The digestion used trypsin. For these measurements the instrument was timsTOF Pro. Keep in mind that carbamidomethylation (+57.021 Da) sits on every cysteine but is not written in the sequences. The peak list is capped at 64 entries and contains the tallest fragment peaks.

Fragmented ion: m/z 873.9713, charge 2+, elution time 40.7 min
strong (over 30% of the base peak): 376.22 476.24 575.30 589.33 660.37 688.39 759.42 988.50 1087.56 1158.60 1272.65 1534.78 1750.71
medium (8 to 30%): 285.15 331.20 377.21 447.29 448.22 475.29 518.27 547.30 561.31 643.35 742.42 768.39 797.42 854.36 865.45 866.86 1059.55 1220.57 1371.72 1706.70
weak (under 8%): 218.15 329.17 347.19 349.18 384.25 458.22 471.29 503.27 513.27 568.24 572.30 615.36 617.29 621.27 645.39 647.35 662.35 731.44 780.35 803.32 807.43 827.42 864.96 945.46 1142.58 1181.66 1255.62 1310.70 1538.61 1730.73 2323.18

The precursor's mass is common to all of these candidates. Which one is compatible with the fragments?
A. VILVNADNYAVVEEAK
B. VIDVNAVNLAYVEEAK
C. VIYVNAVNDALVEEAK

Choice C (VIYVNAVNDALVEEAK). Matching b and y ions: 4 for A, 4 for B and 16 for C.

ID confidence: very strong
Assignments: y2 at 218.15; int VNA at 285.15; y3 at 347.19; b3 at 376.22; a4 at 447.29; int YVNA at 448.22; y4-H2O at 458.22; b4 at 475.29; b5-NH3 at 572.30; y5 at 575.30; b5 at 589.33; b6-NH3 at 643.35; b6 at 660.37; y6 at 688.39; b7-NH3 at 742.42; y7 at 759.42; precursor-H2O++ at 864.96; precursor-NH3++ at 865.45; b9 at 988.50; b10 at 1059.55; y10 at 1087.56; y11 at 1158.60; y12-NH3 at 1255.62; y12 at 1272.65; y13 at 1371.72; y14 at 1534.78